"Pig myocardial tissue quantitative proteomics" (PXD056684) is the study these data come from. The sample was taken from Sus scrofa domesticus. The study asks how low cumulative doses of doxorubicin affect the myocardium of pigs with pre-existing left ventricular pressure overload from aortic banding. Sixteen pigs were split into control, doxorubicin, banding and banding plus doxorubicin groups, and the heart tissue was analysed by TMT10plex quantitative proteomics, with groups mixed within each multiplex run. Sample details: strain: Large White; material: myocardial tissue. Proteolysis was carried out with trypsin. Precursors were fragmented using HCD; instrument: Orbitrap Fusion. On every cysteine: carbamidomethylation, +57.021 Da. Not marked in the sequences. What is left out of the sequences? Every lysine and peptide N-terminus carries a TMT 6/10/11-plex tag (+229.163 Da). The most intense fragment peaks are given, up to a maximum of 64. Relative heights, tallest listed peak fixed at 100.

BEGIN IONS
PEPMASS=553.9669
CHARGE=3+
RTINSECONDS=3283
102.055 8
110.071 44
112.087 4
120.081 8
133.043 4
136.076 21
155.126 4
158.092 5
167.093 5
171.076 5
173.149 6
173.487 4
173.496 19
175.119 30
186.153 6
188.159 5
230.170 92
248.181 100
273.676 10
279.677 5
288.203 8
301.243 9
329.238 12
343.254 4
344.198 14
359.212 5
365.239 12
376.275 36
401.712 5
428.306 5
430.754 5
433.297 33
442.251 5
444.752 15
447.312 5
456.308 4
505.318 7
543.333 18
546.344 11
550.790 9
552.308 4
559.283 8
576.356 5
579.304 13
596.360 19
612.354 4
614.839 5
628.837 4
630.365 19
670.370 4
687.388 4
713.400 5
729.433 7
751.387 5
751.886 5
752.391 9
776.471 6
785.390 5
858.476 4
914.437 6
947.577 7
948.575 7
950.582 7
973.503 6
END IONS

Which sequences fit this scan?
{"VVDSVEDEVQRR": 0.99}

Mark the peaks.
102.055 immonium E, 112.087 immonium R-17, 158.092 y1-17, 175.119 y1, 230.170 intact tag, 279.677 y4^2, 301.243 a1, 329.238 b1, 344.198 y5^2, 401.712 y6^2, 428.306 b2, 442.251 y3-17, 543.333 b3, 559.283 y9^2, 612.354 b4-18, 630.365 b4, 687.388 y5, 729.433 b5, 785.390 y6-17, 858.476 b6, 914.437 y7-17, 973.503 b7